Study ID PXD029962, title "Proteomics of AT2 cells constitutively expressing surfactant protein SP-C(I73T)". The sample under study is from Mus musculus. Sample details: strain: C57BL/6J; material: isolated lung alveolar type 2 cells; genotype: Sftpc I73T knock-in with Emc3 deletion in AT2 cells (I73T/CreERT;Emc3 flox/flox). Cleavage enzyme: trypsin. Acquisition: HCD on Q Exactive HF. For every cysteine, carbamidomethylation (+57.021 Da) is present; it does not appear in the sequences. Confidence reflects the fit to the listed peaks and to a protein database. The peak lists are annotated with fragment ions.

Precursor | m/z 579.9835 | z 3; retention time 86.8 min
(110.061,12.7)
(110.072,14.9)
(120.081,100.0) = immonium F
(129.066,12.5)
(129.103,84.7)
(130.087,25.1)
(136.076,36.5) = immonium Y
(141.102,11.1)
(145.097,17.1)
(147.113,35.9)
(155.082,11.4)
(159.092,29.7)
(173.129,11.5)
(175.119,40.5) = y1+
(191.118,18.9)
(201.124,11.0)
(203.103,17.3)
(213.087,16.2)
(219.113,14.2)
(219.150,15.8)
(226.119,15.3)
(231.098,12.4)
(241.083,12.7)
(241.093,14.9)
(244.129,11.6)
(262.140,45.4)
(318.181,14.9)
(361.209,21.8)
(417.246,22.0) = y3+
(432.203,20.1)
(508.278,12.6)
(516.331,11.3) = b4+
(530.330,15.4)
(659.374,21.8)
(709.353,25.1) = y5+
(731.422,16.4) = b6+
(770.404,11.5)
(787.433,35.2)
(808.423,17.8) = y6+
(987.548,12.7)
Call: RVLFSQAQVYELER
ID confidence: 0.90
Modified residues: none
Molecular formula: C78H124N22O23
Calculated monoisotopic mass: 1736.9210 Da
Precursor error: +4.4 ppm
Share of listed intensity explained: 30%
Bond coverage: 6 of 13
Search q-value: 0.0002